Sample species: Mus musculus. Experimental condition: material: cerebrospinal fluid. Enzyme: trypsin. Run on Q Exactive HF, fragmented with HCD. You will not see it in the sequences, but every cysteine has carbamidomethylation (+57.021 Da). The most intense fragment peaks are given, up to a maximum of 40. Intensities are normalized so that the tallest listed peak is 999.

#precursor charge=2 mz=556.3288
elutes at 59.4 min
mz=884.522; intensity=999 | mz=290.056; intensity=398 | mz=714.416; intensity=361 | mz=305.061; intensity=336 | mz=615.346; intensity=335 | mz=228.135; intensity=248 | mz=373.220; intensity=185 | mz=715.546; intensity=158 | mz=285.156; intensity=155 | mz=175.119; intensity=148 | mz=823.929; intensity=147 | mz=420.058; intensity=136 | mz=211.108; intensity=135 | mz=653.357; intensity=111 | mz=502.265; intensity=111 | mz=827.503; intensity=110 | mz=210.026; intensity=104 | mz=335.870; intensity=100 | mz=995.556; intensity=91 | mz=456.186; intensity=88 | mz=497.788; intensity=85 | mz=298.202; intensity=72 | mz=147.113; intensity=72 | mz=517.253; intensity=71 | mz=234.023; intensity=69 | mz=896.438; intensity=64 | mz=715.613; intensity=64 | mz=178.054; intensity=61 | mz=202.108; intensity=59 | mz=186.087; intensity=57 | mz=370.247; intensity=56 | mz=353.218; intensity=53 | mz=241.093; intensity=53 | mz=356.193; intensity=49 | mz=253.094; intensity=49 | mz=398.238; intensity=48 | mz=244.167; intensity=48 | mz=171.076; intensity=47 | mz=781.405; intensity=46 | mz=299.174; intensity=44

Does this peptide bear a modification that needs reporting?
No reportable modification.

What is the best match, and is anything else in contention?
  VQGLVLEPTR (0.99)

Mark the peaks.
  175.12 y1
  373.22 y3
  502.27 y4
  615.35 y5
  714.42 y6
  827.50 y7
  884.52 y8
  228.14 b2
  285.16 b3
  398.24 b4
  356.19 y3-17
  299.17 y5-18^2
  995.56 y9-17
  497.79 y9-18^2
  211.11 b2-17
  370.25 a4
  186.09 QG internal

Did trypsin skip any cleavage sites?
Missed cleavages: none.

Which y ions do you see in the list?
y1, y3, y4, y5, y6, y7 and y8.

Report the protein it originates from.
Inactive serine protease 35 (Prss35, Q8C0F9), residues 100 to 109.